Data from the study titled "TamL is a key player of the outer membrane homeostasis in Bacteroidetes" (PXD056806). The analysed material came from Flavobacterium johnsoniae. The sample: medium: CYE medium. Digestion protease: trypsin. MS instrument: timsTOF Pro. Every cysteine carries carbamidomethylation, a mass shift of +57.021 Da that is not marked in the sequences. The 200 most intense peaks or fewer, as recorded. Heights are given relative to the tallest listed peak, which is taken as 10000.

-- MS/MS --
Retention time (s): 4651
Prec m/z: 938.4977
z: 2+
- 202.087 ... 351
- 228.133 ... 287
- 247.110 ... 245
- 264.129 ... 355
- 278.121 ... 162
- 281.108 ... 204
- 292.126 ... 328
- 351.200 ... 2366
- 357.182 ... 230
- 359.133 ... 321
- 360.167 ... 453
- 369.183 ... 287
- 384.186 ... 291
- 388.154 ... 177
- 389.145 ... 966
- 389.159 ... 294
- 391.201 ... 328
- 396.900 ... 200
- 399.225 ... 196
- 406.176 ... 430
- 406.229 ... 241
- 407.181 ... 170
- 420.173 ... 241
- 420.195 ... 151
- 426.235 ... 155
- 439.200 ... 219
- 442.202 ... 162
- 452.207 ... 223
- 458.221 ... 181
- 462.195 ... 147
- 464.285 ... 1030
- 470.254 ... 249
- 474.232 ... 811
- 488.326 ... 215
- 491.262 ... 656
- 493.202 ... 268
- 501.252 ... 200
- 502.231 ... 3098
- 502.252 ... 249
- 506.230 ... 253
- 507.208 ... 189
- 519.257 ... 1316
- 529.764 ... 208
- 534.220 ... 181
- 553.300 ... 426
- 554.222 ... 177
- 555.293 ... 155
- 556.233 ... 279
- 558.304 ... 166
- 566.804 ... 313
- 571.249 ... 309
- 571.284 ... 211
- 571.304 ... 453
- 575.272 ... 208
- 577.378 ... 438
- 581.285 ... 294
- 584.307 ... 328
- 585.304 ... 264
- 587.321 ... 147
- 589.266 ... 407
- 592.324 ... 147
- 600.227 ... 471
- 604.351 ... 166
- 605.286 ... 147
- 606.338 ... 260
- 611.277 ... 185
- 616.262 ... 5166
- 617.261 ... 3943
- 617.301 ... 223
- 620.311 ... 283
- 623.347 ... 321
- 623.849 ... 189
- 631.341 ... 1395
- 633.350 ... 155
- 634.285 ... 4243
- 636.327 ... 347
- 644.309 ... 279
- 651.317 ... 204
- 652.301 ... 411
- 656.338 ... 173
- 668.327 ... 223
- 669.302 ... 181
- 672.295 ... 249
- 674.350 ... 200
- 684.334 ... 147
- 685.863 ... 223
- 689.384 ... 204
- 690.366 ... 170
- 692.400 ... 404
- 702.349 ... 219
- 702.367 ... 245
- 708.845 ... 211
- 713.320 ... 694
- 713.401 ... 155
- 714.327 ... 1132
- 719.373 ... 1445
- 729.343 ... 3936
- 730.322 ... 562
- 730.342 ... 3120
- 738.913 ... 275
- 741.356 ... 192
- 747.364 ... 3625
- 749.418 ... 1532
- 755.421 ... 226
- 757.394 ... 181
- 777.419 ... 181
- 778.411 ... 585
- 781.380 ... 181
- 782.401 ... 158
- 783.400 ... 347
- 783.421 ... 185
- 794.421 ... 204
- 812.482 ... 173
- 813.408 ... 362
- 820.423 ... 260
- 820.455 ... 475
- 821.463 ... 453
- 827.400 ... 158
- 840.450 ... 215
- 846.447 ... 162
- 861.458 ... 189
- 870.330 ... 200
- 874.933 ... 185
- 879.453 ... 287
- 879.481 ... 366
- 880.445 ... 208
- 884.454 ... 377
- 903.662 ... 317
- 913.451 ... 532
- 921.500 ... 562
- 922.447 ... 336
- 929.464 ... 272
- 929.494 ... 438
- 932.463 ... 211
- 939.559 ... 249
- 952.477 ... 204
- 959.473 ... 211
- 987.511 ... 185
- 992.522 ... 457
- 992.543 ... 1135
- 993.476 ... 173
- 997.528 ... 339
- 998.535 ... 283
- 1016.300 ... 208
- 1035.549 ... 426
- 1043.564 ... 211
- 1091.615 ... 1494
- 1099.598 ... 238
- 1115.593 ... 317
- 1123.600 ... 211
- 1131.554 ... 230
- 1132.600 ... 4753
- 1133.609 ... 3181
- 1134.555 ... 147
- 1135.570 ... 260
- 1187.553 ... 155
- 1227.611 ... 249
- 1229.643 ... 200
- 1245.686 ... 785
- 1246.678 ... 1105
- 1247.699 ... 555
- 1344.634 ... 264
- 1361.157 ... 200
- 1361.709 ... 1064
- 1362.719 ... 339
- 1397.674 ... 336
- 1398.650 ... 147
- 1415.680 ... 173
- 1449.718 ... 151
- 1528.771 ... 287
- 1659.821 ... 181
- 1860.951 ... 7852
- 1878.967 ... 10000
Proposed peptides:
1. IALEDGWVITFPQGTTK: 90%
Molecular formula: C87H134N20O26
Matched intensity: 7%
Bond coverage: 7 of 16
Annotation: {"406.229": "y4", "581.285": "b6-H2O", "631.341": "y6", "778.411": "y7", "781.380": "y14-NH3 2+", "846.447": "y15 2+", "861.458": "y8-H2O", "879.453": "y8", "884.454": "b8", "929.494": "precursor-H2O 2+", "992.543": "y9", "997.528": "b9", "998.535": "b9 isotope", "1091.615": "y10"}